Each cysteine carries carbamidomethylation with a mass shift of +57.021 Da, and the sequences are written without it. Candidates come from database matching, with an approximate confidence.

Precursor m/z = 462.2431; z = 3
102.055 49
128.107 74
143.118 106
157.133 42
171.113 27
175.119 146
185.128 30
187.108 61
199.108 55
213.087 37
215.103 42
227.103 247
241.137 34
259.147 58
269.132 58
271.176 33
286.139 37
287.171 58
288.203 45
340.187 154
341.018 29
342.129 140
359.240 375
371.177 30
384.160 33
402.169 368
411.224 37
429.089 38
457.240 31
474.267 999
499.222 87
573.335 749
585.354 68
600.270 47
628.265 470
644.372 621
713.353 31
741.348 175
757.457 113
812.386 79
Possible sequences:
#1 [Delta:H(2)C(2)]-LM[Oxidation]DPELAVDALR | 0.90
Mods: an acetaldehyde adduct on the N-terminus and oxidation on M2 | Mass error: +0.5 ppm | Matched intensity: 95% | Source protein: Condensin complex subunit 1 (dpy-28, Q9U2M1) | Residues: 883-894 | Species: Caenorhabditis elegans
Annotated peaks:
- imm E, 102.055
- internal-AV-28, 143.118
- internal-LA-28, 157.133
- internal-AV, 171.113
- y1, 175.119
- internal-LA, 185.128
- internal-VD-28, 187.108
- internal-PE-28, 199.108
- internal-DP, 213.087
- internal-VD, 215.103
- internal-PE, 227.103
- a2, 259.147
- b2-18, 269.132
- y2-17, 271.176
- internal-AVD, 286.139
- y5^2, 287.171
- y2, 288.203
- internal-PEL, 340.187
- internal-DPE, 342.129
- y3, 359.240
- b3-18, 384.160
- b3, 402.169
- internal-PELA, 411.224
- y4-17, 457.240
- y4, 474.267
- b4, 499.222
- y5, 573.335
- a5, 600.270
- b5, 628.265
- y6, 644.372
- a6, 713.353
- b6, 741.348
- y7, 757.457
- b7, 812.386

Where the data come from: Species: Caenorhabditis elegans. Recombinant proteins cross-linked with 0.5 mM BS3, cross-linked bands excised from SDS-PAGE, in-gel trypsin digest; Vanquish Neo with 50 cm µPAC Neo column, 60 min gradient; Orbitrap Ascend DDA, stepped HCD. Experimental condition: treatment: BS3 cross-linking; dose: 0.5 mM BS3; extract: in-gel trypsin digest of cross-linked bands. Proteins were digested with trypsin. Recorded on Orbitrap Ascend.